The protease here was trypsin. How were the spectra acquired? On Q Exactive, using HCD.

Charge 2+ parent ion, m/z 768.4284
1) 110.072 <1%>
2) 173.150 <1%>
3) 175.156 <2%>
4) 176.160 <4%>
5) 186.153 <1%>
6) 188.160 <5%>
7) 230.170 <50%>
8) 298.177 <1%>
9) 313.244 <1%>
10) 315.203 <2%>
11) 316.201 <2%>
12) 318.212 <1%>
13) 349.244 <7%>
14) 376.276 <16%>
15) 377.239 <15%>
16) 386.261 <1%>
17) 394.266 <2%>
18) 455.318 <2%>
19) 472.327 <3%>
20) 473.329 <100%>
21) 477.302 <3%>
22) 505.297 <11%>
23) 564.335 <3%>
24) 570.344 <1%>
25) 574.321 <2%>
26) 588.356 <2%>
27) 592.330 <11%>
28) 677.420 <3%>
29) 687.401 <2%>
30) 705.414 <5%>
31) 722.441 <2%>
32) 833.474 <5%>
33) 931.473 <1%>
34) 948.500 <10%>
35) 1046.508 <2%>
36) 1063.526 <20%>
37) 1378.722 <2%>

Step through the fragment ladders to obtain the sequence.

Taking the precursor at m/z 768.4284 with its charge of 2+, we get a neutral mass of 1534.842 Da.

From the C-terminus, the y series, with water plus one proton (19.018) as its origin:
y1 376.276: +357.258 = K(+229.16)
y2 473.329: +97.053 = P
y3 588.356: +115.027 = D
Subtracting the last y ion from MH+: 947.49 = a gap that this step does not resolve

b-ion ladder, read starting at the N-terminus, from a single proton (1.007):
b1 377.239: +376.232 = F with the terminal +229.16
b2 505.297: +128.058 = Q
b3 592.330: +87.033 = S
b4 705.414: +113.084 = L/I
b5 833.474: +128.060 = Q
b6 948.500: +115.026 = D
b7 1063.526: +115.026 = D
The whole peptide (MH+ - H2O) lies 454.31 above the last b ion, matching possibly K(+229.16) + P (order not shown)

Answer: the peptide is [+229.1629]-FQSLQDDPK[+229.1629], with calculated mass 1534.840 Da. The mass differences alone cannot distinguish L from I.

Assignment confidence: very high
Labelled peaks:
ion	m/z
tag ion	230.170
a1	349.244
y1	376.276
b1	377.239
y2-H2O	455.318
y2	473.329
a2	477.302
b2	505.297
a3	564.335
y3-H2O	570.344
b3-H2O	574.321
y3	588.356
b3	592.330
a4	677.420
b4-H2O	687.401
b4	705.414
b5	833.474
b6-NH3	931.473
b6	948.500
b7-NH3	1046.508
b7	1063.526